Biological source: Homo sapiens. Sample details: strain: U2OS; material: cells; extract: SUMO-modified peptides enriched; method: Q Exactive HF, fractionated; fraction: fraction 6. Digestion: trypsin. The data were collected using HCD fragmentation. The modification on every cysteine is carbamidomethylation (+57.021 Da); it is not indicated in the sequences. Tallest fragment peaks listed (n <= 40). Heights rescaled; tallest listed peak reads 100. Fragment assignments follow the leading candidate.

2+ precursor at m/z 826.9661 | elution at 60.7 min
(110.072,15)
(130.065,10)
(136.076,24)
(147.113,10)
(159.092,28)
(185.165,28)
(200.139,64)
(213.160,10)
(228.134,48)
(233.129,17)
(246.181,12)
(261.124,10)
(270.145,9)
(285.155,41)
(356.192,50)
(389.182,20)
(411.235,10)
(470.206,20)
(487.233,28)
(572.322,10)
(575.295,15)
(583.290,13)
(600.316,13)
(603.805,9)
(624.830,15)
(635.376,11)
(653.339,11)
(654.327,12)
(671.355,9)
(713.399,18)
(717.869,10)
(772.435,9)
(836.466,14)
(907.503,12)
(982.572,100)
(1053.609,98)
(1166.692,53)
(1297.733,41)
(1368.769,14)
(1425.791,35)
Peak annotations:
982.572 → y8
1053.609 → y9
200.139 → a2
1166.692 → y10
356.192 → b4
228.134 → b2
1297.733 → y11
285.155 → b3
1425.791 → y13
487.233 → b5
470.206 → b5-NH3
713.399 → y13^2
110.072 → imm H
1368.769 → y12
600.316 → b6
583.290 → b6-NH3
654.327 → b7-NH3
246.181 → y2
653.339 → b7-H2O
635.376 → y5
147.113 → y1
572.322 → a6
772.435 → y6
671.355 → b7
Peptide call: NLGAMIAPLHFLEVK
Certainty: 99%
Chemical formula: C77H125N19O19S
Monoisotopic mass: 1651.9120 Da
Precursor mass error: +3.4 ppm
Matched intensity: 75%
Protein: Jun dimerization protein 2 (JDP2, Q8WYK2)
Location: 42-56
Precursor neutral mass: 1651.918 Da